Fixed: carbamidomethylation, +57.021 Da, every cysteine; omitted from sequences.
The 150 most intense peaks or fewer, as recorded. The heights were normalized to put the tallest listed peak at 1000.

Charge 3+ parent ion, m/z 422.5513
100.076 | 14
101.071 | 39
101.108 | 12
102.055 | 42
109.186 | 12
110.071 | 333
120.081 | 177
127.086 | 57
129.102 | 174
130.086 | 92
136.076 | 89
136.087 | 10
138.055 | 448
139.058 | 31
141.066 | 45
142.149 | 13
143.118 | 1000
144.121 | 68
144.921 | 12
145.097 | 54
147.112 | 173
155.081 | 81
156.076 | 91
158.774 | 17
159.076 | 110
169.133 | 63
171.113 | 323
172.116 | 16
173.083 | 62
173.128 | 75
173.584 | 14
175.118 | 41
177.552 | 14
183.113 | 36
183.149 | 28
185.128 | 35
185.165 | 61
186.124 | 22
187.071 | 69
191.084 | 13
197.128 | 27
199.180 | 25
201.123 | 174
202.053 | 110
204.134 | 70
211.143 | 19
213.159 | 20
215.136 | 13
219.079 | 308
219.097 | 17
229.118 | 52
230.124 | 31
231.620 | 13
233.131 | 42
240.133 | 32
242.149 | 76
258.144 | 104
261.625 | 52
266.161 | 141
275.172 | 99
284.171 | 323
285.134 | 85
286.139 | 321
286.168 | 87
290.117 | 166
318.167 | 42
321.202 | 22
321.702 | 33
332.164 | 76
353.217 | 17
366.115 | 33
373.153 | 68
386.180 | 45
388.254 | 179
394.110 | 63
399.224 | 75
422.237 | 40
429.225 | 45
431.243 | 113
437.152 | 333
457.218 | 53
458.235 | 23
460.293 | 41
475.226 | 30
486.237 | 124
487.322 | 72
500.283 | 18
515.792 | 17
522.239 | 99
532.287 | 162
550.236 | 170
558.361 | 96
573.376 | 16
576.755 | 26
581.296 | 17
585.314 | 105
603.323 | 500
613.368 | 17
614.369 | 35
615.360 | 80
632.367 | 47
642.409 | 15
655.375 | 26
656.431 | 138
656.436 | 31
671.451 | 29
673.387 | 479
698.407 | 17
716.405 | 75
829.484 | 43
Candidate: AM[+15.9949]AM[+15.9949]LIATFHK
ID confidence: firm
Error: +1.0 ppm; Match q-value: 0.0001
Assigned peaks:
603.32 → y5
110.07 → imm. H
437.15 → b4
284.17 → y2
219.08 → b2
120.08 → imm. F
129.10 → y1-18
147.11 → y1
550.24 → b5
290.12 → b3
532.29 → y4
266.16 → y2-18
486.24 → b5-64
431.24 → y3
585.31 → y5-18
522.24 → a5
130.09 → y1-17
155.08 → b2-64
332.16 → internal AM[+15.9949]L
716.41 → y6
373.15 → b4-64
457.22 → internal ATFH
386.18 → internal TFH
829.48 → y7
366.12 → internal M[+15.9949]AM[+15.9949]
191.08 → a2
101.11 → imm. K

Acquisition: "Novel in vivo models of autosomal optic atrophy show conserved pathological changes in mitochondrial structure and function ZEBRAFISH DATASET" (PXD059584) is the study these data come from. Sample organism: Danio rerio. Sample details: material: larval heads. For digestion, trypsin was used. Mass spectrometer: Q Exactive. The software merged each recognised isotope cluster into one peak at charge 1.